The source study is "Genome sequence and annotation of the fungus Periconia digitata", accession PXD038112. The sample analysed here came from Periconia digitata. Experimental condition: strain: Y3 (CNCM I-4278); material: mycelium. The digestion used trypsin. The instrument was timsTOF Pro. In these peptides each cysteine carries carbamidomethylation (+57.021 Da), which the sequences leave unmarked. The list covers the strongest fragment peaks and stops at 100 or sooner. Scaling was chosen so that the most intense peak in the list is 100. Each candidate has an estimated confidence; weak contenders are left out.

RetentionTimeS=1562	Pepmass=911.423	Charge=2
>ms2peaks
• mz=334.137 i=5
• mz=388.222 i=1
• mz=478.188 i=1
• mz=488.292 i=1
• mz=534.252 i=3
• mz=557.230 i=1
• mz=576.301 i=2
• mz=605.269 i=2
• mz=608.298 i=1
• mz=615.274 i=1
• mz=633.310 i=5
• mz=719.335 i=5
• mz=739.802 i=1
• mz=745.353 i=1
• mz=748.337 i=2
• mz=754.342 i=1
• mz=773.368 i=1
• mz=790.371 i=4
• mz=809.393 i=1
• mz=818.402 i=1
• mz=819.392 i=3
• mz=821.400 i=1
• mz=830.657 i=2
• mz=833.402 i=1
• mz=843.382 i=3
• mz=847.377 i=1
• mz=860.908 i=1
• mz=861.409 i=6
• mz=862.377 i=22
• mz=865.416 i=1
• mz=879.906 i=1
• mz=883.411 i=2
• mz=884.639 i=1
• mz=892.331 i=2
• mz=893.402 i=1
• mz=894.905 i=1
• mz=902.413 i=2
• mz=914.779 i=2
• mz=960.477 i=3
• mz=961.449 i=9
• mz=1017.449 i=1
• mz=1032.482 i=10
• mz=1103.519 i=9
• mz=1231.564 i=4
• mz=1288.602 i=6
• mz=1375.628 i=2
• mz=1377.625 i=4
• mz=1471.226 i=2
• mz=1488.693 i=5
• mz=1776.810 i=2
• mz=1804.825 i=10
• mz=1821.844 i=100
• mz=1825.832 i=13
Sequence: GEFLSGQAAVNDGGMVNR (prob. 99%)
Backbone bonds with an ion: 12 of 17
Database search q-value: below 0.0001
Protein match: NADP-dependent oxidoreductase domain-containing protein (PDIGIT_LOCUS13549, A0A9W4UP73)
Location: 115-132
Taxon: Periconia digitata
Residues whose order the peaks leave open: G1-E2, G13-M15, V16-R18
Fragment matches:
334.137 → b3
388.222 → y3
534.252 → b5
633.310 → y6
719.335 → b7
748.337 → y7
790.371 → b8
809.393 → y16-H2O(2+)
818.402 → y16(2+)
843.382 → b9-H2O
861.409 → b9
862.377 → y8
902.413 → precursor-H2O(2+)
960.477 → b10
961.449 → y9
1032.482 → y10
1103.519 → y11
1231.564 → y12
1288.602 → y13
1375.628 → y14
1488.693 → y15
1821.844 → precursor